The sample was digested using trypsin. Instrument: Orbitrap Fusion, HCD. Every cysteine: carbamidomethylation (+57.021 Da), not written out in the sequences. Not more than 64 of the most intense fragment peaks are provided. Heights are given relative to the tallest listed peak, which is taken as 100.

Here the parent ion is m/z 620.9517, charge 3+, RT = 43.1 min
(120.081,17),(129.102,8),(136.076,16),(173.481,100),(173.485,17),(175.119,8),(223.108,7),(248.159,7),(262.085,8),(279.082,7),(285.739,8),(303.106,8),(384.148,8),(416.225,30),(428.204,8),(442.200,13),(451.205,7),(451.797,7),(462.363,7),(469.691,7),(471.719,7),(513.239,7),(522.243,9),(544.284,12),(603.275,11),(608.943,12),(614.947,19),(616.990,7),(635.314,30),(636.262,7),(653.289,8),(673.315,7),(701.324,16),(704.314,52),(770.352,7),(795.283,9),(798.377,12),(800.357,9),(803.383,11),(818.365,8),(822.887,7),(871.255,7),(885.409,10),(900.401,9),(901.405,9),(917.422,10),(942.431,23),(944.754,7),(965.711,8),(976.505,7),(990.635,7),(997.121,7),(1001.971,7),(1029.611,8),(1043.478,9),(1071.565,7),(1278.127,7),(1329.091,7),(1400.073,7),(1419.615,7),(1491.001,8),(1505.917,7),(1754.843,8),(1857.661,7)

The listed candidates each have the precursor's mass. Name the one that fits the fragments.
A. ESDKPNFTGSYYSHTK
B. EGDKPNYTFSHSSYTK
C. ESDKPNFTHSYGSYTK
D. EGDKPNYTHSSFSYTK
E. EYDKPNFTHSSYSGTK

ESDKPNFTGSYYSHTK, labeled A.

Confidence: 99%
Ions assigned: 120.08 (Imm-F) | 129.10 (y_1-H2O) | 136.08 (Imm-Y) | 248.16 (y_2) | 451.21 (b_8-H2O^2+) | 471.72 (y_8^2+) | 513.24 (y_9-H2O^2+) | 522.24 (y_9^2+) | 614.95 (precursor-H2O^3+) | 635.31 (y_5) | 653.29 (b_6-H2O) | 701.32 (y_12^2+) | 798.38 (y_6) | 800.36 (b_7-H2O) | 818.37 (b_7) | 822.89 (y_14^2+) | 885.41 (y_7) | 901.41 (b_8-H2O) | 942.43 (y_8) | 1043.48 (y_9)
Probably mixed in: M(+15.99)MEQCVM(+15.99)NVCQPGSR (3+, m/z 620.25): 175.12 (y_1) | 279.08 (b_2) | 416.23 (y_4) | 544.28 (y_5) | 704.31 (y_6) | 795.28 (b_6) | 803.38 (y_7) | 917.42 (y_8)